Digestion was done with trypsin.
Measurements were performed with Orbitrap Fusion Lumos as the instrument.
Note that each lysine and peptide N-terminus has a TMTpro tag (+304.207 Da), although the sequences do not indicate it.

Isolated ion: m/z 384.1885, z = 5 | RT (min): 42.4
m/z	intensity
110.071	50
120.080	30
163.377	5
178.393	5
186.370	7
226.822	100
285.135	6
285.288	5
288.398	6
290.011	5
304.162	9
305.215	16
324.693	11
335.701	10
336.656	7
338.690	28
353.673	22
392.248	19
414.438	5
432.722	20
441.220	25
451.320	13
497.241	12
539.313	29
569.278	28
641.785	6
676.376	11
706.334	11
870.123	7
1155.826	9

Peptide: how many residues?
13 residues in total.

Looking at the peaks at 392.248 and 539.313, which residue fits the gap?
Taking the difference yields 147.065, in agreement with phenylalanine (F), residue mass 147.068.

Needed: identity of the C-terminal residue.
R (arginine).

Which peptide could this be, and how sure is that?
SFHMGEAFHQHER, probability 99%

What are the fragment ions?
110.07 [Imm-H] | 120.08 [Imm-F] | 285.14 [int(FH)] | 304.16 [y2] | 305.22 [tag ion] | 338.69 [b3++] | 353.67 [y5++] | 392.25 [b1] | 432.72 [b5++] | 441.22 [y3] | 497.24 [b6++] | 539.31 [b2] | 569.28 [y4] | 676.38 [b3] | 706.33 [y5]

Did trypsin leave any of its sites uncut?
Zero.

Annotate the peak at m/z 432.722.
m/z 432.722, ion b5++, the first 5 residues (SFHMG), charge 2+.